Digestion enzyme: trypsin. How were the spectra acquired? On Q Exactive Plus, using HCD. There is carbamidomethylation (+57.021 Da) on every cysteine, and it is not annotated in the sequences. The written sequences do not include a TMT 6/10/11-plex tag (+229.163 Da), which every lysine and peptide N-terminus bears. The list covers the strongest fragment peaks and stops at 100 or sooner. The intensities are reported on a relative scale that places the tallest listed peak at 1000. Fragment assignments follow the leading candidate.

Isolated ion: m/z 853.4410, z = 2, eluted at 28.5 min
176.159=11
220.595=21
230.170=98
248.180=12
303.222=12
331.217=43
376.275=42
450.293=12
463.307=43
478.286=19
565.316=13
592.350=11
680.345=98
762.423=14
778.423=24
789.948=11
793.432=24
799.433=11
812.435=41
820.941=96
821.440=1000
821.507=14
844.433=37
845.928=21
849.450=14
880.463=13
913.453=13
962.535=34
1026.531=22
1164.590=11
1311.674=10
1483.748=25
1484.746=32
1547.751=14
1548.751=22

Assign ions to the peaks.
y(1)+ +K = 376.275, y(2)+ +S = 463.307, y(3)+ +E = 592.350, y(6)+ +SSM(+15.99) = 913.453, y(7)+ +L = 1026.531, b(1)+ +T = 331.217, b(2)+ +F = 478.286, b(3)+ +S = 565.316, b(4)+ +D = 680.345, b(5)+ +L = 793.432, b(6)+ +S = 880.463, y(5)-CH4SO+ = 762.423, y(6)-CH4SO+ = 849.450, y(7)-CH4SO+ = 962.535, y(9)-CH4SO+ = 1164.590, a(1)+ = 303.222, a(2)+ = 450.293, precursor-CH4SO++ = 821.440, precursor-H2O++ = 844.433, intact tag = 230.170

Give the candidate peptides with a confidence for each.
TFSDLSSM(+15.99)ESK
ID confidence: confident, 99%